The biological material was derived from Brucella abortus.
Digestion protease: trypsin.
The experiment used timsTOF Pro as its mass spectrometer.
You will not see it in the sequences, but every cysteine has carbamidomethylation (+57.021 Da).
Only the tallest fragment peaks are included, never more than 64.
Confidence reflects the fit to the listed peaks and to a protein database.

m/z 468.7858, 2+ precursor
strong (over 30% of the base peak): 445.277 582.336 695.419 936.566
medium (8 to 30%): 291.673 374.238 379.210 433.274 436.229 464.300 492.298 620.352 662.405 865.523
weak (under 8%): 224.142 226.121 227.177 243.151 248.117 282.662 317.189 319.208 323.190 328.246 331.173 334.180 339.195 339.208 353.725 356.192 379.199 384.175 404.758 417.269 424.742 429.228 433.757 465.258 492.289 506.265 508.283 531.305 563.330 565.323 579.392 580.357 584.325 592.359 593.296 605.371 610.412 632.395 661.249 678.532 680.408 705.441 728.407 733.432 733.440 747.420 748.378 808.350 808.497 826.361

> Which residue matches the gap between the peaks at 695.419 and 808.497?
The residue mass of leucine or isoleucine (L/I) is 113.084, which matches the gap of 113.078.

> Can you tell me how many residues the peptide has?
The peptide is 10 residues long.

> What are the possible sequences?
AGIIHAGIGK - confident, 99%

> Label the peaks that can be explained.
374.238 → y4
445.277 → y5
582.336 → y6
291.673 → y6^2
695.419 → y7
808.497 → y8
404.758 → y8^2
865.523 → y9
433.274 → y9^2
492.289 → b5
563.330 → b6
620.352 → b7
733.432 → b8
224.142 → b3-H2O
464.300 → a5
592.359 → a7
705.441 → a8
936.566 → precursor
227.177 → internal II
379.210 → internal IHAG

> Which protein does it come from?
Large ribosomal subunit protein uL1 (rplA, Q57CP5), residues 168 to 177.

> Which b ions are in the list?
b5, b6, b7 and b8.

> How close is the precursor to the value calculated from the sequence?
The calculated m/z equals 468.7849; accordingly, the error equals +1.9 ppm.

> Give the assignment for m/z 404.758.
m/z: 404.758 | Ion: y8^2 | Description: the last 8 residues (IIHAGIGK), charge 2+